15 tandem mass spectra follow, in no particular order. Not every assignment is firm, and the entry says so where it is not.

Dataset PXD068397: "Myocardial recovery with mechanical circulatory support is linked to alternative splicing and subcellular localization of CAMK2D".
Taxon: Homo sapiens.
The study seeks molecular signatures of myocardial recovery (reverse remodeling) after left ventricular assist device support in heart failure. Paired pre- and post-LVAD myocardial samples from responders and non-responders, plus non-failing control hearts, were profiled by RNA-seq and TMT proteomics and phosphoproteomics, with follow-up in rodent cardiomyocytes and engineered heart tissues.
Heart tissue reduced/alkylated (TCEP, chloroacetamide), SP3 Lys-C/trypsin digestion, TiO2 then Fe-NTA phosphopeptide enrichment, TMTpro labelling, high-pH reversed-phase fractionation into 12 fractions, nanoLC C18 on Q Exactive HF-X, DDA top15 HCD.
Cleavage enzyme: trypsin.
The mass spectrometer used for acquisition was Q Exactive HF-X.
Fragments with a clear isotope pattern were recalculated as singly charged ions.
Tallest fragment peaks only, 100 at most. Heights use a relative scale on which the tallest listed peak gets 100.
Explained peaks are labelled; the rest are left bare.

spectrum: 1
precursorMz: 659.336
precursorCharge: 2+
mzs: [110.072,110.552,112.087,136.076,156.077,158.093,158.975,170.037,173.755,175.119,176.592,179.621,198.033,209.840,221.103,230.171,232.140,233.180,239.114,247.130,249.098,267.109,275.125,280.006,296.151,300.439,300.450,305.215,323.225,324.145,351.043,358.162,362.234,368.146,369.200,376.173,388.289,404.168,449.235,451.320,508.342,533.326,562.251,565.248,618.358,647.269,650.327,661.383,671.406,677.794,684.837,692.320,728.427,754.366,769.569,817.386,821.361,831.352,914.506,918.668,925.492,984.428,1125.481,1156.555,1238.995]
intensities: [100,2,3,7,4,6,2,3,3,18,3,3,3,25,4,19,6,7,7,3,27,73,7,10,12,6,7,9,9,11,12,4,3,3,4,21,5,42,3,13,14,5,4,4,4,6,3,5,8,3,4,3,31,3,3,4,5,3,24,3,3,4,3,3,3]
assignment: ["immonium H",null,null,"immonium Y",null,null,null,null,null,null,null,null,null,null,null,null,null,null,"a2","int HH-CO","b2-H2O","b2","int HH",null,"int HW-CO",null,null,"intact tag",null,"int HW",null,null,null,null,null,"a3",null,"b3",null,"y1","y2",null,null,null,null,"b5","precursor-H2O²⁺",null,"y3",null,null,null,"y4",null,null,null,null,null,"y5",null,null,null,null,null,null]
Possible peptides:
#1 [+42.0106]-SHHWGYGK[+304.2071] 0.99
Precursor neutral mass: 1316.657 Da

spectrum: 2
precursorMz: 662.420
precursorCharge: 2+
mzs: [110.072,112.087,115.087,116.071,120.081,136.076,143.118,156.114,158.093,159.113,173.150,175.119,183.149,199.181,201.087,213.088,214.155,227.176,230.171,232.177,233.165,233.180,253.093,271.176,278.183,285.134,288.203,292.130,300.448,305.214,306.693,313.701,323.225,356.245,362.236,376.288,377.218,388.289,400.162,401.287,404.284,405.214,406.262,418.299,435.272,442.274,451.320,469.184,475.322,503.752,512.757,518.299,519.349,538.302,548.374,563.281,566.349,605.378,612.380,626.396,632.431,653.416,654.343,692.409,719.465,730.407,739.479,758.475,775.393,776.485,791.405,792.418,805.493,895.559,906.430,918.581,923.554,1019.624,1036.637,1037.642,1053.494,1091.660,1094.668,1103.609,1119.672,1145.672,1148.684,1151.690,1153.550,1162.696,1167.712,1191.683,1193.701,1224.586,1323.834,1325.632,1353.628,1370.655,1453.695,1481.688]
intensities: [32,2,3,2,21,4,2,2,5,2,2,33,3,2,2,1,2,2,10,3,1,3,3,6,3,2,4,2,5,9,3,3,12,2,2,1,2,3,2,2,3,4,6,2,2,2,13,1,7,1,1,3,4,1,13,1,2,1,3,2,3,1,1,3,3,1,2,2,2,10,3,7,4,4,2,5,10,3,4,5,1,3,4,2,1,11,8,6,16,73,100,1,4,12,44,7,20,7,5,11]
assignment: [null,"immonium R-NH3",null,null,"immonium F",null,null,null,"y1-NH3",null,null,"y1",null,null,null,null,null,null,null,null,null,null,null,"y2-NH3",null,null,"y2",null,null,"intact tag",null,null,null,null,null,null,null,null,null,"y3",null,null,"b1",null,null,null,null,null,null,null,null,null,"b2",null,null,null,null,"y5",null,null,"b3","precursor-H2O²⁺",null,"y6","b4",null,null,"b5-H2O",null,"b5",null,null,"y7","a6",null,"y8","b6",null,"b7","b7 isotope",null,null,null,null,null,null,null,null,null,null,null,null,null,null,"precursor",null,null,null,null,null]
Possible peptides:
#1 [+304.2071]-TILSGFIIR 0.99
Precursor neutral mass: 1322.825 Da

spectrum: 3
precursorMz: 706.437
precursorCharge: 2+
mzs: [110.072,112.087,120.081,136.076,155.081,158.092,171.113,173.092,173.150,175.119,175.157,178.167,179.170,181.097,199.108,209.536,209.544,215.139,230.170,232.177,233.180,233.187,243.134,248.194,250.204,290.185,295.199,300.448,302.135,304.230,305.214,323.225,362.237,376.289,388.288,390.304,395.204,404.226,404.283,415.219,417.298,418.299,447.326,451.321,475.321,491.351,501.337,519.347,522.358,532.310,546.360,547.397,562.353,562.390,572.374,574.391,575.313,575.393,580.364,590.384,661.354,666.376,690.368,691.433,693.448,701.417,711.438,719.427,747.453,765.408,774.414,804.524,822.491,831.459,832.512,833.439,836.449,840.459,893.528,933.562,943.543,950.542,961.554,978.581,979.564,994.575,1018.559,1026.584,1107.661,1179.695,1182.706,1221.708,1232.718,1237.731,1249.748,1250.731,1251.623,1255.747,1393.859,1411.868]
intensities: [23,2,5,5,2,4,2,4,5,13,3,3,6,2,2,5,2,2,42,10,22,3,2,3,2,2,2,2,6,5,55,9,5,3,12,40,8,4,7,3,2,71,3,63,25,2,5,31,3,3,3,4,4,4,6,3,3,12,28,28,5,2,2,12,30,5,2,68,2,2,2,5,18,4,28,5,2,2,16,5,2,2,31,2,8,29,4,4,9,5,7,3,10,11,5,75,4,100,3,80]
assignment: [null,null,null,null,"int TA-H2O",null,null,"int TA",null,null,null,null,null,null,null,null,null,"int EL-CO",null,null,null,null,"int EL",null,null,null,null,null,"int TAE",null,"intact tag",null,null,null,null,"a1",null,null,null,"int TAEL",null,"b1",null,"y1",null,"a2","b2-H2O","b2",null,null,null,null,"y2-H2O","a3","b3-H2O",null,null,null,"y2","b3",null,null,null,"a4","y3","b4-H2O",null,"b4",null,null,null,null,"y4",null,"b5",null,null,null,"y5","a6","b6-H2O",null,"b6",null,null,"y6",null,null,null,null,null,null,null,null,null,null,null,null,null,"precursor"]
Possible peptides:
#1 [+304.2071]-LTAELEK[+304.2071] 0.50
#2 [+304.2071]-LTAEIEK[+304.2071] 0.50
Mass alone cannot separate the I and L versions.
Precursor neutral mass: 1410.859 Da

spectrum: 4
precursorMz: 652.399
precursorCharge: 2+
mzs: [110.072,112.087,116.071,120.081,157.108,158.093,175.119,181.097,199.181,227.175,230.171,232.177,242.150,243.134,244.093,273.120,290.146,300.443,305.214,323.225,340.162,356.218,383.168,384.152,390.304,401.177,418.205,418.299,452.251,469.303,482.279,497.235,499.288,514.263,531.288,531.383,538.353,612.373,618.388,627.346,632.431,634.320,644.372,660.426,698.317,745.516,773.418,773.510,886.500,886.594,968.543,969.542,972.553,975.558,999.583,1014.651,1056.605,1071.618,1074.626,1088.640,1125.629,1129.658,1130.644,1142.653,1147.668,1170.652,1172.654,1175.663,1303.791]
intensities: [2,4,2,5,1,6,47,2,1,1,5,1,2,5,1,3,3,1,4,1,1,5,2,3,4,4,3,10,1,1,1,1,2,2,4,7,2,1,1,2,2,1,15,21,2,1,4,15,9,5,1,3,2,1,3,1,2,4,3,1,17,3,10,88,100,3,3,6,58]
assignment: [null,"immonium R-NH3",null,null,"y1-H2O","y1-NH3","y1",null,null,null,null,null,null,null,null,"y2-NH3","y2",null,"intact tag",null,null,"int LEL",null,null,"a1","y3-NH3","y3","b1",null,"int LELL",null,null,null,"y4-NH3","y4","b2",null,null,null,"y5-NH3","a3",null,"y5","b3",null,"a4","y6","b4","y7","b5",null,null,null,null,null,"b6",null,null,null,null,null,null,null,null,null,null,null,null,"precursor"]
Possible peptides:
#1 [+304.2071]-LLELLQDR 0.99
From protein: Coiled-coil domain-containing protein 141 (CCDC141, Q6ZP82); Precursor neutral mass: 1302.783 Da

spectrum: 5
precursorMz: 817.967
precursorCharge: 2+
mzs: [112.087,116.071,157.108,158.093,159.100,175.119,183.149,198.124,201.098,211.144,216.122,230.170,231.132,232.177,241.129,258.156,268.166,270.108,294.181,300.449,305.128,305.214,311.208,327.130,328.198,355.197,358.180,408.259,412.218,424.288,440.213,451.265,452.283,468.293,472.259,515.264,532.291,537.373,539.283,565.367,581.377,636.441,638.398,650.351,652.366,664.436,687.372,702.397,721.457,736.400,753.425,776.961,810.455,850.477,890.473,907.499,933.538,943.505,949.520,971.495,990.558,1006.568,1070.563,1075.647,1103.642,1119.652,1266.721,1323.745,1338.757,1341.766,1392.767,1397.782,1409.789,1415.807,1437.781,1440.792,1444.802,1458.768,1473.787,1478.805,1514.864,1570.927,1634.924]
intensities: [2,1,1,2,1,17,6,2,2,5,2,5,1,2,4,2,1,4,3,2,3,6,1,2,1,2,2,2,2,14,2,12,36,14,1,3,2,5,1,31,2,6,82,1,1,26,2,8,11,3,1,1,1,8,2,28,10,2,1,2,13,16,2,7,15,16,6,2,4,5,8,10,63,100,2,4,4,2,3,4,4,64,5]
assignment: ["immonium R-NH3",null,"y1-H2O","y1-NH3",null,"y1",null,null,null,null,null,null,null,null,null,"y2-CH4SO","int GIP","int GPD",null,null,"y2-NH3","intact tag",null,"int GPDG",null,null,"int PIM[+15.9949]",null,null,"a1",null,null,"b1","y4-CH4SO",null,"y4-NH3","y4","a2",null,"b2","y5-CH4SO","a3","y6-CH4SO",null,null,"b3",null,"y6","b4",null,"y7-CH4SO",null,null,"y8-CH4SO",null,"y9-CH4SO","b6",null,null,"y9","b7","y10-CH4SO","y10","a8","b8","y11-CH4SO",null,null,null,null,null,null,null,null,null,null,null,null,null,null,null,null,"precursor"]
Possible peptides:
#1 [+304.2071]-FLVGPDGIPIM[+15.9949]R 0.99
From protein: Glutathione peroxidase 3 (GPX3, P22352); Precursor neutral mass: 1633.919 Da

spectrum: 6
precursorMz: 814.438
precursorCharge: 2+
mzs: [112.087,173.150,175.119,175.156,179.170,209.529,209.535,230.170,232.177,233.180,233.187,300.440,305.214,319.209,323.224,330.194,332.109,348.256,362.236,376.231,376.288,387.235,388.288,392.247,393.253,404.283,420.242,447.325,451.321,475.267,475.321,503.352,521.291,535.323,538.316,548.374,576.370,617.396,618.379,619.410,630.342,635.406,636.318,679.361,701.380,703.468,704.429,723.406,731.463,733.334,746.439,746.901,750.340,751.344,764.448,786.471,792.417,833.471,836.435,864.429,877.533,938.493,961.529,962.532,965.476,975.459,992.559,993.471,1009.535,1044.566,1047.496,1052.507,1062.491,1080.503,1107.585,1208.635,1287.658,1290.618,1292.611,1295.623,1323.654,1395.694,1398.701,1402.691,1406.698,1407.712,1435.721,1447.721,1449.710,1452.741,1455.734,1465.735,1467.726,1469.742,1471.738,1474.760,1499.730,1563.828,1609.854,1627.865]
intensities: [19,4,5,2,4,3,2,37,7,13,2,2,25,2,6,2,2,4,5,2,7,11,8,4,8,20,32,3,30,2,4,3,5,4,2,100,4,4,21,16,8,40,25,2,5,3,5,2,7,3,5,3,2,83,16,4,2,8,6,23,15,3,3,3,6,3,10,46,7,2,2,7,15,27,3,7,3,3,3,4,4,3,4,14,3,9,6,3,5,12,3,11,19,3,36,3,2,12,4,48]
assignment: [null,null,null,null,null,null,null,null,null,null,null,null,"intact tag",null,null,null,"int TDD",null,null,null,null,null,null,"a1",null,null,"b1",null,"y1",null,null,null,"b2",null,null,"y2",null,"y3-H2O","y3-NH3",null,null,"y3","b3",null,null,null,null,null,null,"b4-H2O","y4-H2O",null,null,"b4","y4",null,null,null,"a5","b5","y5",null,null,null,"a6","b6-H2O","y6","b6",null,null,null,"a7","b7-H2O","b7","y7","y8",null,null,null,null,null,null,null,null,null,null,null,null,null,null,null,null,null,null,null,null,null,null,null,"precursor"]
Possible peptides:
#1 [+304.2071]-DTDDIESPK[+304.2071] 0.99
From protein: LIM and calponin homology domains-containing protein 1 (LIMCH1, Q9UPQ0); Precursor neutral mass: 1626.861 Da

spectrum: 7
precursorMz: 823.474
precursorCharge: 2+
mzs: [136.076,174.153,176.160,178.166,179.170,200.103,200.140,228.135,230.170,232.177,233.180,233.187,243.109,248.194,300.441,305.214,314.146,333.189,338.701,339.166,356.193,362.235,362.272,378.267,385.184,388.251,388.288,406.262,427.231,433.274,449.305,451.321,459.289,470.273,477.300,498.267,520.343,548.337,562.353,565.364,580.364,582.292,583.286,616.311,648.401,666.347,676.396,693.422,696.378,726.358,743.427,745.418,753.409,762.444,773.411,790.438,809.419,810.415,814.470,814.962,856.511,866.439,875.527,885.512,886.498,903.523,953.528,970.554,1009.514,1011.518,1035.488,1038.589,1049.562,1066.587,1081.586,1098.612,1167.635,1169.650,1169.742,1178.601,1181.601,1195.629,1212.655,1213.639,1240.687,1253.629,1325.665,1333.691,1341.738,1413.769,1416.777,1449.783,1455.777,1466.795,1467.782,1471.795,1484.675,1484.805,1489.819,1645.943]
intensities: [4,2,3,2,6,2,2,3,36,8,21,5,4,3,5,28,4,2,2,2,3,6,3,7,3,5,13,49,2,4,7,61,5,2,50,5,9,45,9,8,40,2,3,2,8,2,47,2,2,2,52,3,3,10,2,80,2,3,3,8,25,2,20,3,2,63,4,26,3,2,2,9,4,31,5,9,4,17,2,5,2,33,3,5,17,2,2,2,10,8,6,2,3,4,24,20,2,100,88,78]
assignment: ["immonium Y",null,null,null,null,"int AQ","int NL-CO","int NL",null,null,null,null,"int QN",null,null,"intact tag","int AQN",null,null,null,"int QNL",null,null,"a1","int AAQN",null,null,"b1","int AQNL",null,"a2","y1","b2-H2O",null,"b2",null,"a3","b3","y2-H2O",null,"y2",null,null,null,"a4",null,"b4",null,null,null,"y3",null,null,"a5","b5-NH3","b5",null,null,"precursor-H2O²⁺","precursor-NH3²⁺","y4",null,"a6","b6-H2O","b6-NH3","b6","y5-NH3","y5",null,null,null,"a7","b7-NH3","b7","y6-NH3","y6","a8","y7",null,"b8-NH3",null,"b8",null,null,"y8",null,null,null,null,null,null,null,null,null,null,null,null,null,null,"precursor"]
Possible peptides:
#1 [+304.2071]-TAAQNLYEK[+304.2071] 0.99
From protein: Apolipoprotein C-II (APOC2, P02655); Precursor neutral mass: 1644.933 Da

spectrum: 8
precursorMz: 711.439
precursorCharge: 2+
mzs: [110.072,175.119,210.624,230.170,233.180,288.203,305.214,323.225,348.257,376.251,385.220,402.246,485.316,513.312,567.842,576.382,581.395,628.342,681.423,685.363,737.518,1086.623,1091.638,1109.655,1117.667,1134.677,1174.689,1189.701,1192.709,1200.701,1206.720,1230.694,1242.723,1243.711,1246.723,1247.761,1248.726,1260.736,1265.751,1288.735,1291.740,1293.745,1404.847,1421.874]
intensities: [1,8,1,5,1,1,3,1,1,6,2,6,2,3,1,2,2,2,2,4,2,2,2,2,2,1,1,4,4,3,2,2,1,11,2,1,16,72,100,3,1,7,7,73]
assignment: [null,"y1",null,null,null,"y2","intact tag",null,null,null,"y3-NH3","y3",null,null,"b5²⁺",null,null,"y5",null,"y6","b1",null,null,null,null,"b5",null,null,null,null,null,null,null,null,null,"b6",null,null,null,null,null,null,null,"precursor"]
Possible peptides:
#1 [+304.2071]-K[+304.2071]GPENLR 0.90
From protein: Obscurin (OBSCN, Q5VST9); Precursor neutral mass: 1420.863 Da

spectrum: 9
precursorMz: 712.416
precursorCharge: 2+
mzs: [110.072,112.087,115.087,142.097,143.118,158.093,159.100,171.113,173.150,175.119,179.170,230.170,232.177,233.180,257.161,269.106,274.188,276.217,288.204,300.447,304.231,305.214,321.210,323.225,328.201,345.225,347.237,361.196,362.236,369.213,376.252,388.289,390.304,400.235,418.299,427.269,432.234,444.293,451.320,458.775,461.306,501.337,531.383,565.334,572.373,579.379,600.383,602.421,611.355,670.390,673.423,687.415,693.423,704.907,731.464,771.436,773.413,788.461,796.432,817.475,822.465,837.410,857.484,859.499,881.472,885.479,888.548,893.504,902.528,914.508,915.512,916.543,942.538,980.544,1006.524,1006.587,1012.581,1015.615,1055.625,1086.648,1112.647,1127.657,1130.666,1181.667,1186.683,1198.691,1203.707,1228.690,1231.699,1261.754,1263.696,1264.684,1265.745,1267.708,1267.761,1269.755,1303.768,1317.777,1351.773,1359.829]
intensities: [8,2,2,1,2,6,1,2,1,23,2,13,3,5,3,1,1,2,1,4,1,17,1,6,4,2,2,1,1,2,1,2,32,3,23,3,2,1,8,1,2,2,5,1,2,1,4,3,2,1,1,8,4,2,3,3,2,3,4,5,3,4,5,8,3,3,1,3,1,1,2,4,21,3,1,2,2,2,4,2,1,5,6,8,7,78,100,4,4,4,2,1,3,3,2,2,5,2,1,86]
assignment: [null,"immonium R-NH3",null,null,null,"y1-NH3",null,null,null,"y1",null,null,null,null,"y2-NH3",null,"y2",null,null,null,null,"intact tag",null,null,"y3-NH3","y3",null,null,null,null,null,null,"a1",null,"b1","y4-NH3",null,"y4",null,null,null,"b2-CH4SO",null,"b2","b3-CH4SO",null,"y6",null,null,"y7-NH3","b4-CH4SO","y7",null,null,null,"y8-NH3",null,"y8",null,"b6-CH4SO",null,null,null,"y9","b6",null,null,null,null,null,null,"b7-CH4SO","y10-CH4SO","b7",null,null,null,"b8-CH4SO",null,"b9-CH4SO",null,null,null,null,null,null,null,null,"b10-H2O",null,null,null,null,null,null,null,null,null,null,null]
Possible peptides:
#1 [+304.2071]-IM[+15.9949]ATSGVVAVR 0.99
From protein: CLIP-associating protein 1 (CLASP1, Q7Z460); Precursor neutral mass: 1422.817 Da

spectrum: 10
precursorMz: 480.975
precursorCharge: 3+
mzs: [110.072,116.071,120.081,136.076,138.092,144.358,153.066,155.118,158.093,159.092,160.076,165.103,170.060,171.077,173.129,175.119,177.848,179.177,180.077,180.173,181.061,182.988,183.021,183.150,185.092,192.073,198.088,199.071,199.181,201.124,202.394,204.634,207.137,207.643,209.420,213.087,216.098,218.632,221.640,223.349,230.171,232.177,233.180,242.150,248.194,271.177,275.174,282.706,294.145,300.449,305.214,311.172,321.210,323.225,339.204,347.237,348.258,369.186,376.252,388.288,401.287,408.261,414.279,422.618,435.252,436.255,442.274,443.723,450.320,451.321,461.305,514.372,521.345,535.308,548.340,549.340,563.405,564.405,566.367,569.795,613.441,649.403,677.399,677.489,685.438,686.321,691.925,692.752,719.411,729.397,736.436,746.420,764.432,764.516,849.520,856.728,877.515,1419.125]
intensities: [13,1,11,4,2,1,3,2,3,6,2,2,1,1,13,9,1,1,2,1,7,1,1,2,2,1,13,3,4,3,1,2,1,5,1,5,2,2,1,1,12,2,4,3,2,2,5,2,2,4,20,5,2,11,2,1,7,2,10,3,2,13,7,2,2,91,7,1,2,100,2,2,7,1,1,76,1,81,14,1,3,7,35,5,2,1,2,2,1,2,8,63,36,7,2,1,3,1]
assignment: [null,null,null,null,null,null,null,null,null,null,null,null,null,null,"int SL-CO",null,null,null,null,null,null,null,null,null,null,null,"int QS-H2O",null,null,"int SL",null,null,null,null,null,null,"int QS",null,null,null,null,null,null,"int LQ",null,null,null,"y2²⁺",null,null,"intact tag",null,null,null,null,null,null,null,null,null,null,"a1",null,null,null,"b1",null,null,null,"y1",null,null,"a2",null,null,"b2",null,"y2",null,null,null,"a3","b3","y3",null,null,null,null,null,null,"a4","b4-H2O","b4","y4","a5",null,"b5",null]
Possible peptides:
#1 [+304.2071]-MLQSLLK[+304.2071] 0.85
#2 [+304.2071]-MLQSIIK[+304.2071] 0.15
Mass alone cannot separate the I and L versions.
Precursor neutral mass: 1439.903 Da

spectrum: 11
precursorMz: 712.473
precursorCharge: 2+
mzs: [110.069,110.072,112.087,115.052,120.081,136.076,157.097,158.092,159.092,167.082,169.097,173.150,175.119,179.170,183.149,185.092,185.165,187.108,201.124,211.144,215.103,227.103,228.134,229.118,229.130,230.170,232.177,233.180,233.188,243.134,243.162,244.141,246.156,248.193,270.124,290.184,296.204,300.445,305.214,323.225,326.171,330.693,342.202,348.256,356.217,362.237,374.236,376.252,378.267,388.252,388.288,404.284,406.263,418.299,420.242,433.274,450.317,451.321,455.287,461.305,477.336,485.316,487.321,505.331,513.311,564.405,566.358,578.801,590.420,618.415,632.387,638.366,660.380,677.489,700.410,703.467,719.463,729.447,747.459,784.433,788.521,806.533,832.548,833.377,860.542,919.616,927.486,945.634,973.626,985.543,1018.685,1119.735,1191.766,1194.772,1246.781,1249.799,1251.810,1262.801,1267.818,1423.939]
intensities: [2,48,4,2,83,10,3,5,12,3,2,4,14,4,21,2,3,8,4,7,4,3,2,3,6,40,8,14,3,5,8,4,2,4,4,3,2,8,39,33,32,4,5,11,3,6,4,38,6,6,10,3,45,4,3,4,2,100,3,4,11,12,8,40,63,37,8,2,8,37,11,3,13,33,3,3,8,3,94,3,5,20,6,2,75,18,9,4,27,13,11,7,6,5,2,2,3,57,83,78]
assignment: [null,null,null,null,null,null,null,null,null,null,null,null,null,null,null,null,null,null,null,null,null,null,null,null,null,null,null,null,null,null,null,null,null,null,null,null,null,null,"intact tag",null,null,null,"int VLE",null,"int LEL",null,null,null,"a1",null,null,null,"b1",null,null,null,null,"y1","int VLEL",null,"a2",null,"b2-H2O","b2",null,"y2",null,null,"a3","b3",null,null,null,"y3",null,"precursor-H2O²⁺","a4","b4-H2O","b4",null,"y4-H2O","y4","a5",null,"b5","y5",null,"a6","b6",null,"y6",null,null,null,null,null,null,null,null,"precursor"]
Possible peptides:
#1 [+304.2071]-TVLELIK[+304.2071] 0.99
From protein: 2'-5'-oligoadenylate synthase 2 (OAS2, P29728); Precursor neutral mass: 1422.931 Da

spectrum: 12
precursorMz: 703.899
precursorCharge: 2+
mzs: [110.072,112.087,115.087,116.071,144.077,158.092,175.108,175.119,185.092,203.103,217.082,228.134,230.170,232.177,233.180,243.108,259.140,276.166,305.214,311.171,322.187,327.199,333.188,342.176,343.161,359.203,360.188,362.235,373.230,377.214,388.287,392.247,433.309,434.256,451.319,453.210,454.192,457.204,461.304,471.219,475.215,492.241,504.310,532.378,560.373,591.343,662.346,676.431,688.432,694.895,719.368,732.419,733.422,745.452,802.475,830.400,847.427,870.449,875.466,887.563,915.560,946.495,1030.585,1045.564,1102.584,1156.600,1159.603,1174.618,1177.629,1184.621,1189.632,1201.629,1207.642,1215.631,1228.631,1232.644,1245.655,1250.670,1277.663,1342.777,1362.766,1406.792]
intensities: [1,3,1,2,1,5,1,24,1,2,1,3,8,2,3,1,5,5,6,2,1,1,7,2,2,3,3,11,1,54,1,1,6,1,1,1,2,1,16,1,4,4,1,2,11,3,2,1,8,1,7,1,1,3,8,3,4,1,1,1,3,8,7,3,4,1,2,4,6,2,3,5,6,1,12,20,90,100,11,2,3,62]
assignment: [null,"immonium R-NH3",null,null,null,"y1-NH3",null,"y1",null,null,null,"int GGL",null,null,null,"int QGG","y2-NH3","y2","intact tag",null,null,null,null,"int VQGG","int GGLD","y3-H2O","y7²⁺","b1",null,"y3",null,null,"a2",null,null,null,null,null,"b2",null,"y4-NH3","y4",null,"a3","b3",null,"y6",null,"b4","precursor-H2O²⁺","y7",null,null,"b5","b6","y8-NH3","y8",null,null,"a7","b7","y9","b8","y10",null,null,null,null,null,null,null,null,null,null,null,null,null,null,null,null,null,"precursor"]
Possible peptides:
#1 [+304.2071]-GVVQGGLDTTR 0.99
From protein: Perilipin-4 (PLIN4, Q96Q06); Precursor neutral mass: 1405.783 Da

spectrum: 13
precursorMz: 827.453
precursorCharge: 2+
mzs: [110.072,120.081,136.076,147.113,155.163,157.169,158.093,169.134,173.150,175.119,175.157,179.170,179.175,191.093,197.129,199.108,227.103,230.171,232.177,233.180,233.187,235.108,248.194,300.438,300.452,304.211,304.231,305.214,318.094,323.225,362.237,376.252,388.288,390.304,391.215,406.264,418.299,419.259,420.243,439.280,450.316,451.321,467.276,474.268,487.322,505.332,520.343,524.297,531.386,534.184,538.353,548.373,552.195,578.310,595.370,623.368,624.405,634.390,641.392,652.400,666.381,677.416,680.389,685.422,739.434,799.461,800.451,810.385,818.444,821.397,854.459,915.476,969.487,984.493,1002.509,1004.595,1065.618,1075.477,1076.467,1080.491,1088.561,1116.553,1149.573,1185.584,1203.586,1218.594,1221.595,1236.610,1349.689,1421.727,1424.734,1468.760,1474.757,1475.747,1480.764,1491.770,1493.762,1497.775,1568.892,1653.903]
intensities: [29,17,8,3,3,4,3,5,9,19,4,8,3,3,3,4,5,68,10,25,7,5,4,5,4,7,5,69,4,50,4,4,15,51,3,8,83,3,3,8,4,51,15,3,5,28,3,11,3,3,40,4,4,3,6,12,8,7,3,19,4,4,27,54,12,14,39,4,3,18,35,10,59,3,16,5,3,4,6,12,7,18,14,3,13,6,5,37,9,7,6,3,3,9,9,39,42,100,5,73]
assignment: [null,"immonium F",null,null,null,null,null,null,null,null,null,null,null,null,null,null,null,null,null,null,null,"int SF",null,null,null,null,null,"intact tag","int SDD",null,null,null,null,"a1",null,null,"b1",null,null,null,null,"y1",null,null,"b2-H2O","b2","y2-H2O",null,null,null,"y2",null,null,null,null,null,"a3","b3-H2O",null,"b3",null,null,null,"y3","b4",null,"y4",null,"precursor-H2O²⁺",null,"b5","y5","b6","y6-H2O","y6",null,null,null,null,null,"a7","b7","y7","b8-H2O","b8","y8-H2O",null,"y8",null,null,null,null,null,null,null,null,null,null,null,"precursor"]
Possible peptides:
#1 [+304.2071]-ISFSDDFSK[+304.2071] 0.99
From protein: Reticulon-4 (RTN4, Q9NQC3); Precursor neutral mass: 1652.891 Da

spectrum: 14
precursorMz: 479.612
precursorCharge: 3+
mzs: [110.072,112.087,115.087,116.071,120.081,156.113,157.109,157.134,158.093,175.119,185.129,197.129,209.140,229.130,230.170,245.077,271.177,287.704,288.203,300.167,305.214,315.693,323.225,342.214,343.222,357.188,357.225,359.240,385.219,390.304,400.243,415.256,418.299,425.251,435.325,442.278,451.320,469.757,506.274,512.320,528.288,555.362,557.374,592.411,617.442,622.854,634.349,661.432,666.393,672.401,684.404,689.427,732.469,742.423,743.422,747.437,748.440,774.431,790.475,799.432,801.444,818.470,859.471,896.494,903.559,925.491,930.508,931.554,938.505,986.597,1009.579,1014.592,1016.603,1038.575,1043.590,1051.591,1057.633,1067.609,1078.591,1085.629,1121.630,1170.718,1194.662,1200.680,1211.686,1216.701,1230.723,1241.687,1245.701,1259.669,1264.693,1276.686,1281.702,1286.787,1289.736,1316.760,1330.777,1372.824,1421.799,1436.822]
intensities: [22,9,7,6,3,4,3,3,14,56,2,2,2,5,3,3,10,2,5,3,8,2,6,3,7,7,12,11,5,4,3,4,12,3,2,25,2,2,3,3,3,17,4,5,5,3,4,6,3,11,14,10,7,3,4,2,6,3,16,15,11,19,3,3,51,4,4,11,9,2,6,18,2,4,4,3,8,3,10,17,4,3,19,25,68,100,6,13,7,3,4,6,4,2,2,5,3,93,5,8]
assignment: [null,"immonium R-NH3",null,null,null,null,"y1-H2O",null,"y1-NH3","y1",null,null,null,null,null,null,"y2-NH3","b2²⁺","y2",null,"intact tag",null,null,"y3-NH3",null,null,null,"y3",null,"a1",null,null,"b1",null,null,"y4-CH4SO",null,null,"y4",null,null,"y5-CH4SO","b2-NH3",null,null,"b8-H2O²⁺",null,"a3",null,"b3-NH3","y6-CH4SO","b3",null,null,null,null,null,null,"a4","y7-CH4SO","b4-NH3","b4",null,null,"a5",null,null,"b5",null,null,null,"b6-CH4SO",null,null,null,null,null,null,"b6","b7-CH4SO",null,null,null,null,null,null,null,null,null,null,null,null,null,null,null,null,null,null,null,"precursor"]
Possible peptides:
#1 [+304.2071]-LRDEIM[+15.9949]ALR 0.99
From protein: Dystonin (DST, Q03001); Precursor neutral mass: 1435.814 Da

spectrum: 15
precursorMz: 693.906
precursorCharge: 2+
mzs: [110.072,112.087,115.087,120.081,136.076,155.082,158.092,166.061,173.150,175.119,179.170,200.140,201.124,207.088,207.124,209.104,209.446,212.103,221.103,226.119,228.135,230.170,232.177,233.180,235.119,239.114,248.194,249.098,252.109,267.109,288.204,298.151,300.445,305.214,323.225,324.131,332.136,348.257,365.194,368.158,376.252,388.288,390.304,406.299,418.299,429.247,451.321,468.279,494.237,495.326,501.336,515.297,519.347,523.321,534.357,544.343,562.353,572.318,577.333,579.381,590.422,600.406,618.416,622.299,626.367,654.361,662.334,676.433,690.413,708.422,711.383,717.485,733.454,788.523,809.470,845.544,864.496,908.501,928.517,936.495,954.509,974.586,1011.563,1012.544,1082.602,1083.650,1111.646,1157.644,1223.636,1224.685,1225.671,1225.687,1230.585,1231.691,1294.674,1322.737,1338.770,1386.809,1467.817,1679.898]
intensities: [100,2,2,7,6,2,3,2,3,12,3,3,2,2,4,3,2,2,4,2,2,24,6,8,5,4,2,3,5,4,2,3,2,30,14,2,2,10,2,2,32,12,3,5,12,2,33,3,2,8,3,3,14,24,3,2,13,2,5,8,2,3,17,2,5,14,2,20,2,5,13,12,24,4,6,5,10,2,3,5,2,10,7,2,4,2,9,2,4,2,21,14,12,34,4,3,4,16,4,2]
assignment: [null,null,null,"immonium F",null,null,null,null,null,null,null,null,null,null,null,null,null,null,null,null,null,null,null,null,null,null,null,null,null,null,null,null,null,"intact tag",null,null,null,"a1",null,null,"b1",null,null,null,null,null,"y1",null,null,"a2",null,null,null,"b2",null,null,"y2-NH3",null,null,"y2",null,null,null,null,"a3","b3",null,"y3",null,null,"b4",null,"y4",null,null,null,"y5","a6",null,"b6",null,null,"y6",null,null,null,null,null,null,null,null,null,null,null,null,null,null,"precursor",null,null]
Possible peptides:
#1 [+304.2071]-AFMGPQK[+304.2071] 0.99
From protein: Ribosomal protein uL3-like (RPL3L, Q92901); Precursor neutral mass: 1385.797 Da